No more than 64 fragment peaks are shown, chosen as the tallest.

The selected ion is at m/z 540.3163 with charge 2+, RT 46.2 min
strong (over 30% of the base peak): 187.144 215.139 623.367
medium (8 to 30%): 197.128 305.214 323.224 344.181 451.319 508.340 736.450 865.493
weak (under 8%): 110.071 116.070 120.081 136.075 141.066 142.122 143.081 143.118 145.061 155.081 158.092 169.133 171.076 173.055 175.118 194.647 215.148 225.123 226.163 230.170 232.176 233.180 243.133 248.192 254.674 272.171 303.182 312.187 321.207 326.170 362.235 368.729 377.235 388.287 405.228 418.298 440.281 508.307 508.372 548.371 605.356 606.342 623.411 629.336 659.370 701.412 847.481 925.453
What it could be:
#1 TIELDGK[TMTpro] - 98%
PTMs: a TMTpro tag on K7; Monoisotopic mass: 1078.6195 Da; Mass error: -1.3 ppm; Matched intensity: 77%; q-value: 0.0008; Precursor neutral mass: 1078.618 Da; Order not fixed by the main ion series: T1-I2
Peak identities:
ion	m/z
internal-DG-CO	145.061
internal-DG	173.055
a(2)	187.144
b(2)-H2O	197.128
b(2)	215.139
internal-IE-H2O	225.123
internal-IE	243.133
tag ion	305.214
b(3)-H2O	326.170
b(3)	344.181
y(4) 2+	368.729
y(1)	451.319
y(2)	508.340
y(3)-H2O	605.356
y(3)-NH3	606.342
y(3)	623.367
y(4)	736.450
y(5)-H2O	847.481
y(5)	865.493

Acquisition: Derived from Homo sapiens. The digest was prepared with trypsin. The instrument was Orbitrap Exploris 480, and the fragmentation method was HCD.